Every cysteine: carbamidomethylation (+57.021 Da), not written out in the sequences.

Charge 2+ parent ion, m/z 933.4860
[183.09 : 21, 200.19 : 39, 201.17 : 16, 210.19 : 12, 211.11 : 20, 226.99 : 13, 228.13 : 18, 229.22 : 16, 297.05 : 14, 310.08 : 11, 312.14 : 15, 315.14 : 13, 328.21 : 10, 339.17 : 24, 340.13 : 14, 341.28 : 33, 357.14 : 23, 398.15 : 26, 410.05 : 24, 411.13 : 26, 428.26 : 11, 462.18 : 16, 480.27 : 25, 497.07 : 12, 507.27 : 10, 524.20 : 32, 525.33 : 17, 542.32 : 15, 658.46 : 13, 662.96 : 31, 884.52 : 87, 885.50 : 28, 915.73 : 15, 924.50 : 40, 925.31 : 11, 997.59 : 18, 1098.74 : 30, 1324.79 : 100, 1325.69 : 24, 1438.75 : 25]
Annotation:
a2: 200.19
b2-H2O: 210.19
b2-NH3: 211.11
b2: 228.13
b3-H2O: 339.17
y3: 341.28
b3: 357.14
y4: 398.15
b4-NH3: 411.13
b4: 428.26
b5-H2O: 524.20
b5: 542.32
y6: 658.46
y12^2+: 662.96
y8: 884.52
y8 isotope: 885.50
parent-H2O^2+: 924.50
y9: 997.59
y10: 1098.74
y12: 1324.79
y12 isotope: 1325.69
y13: 1438.75
Best match: QVEANPETLPEFLGPPK
Confidence: almost certain
Also possible: none
Molecular formula: C85H132N20O27 | Mass error: +0.2 ppm | Explained intensity: 71%

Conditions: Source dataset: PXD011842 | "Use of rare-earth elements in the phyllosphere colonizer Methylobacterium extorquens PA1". The origin of the sample is Methylorubrum extorquens PA1. Recorded for this sample: strain: PA1; material: bacterial cells. Digestion: trypsin. Fragmentation was carried out by HCD, with Orbitrap Fusion as the instrument. Expect fragment mass errors of up to 0.5 m/z.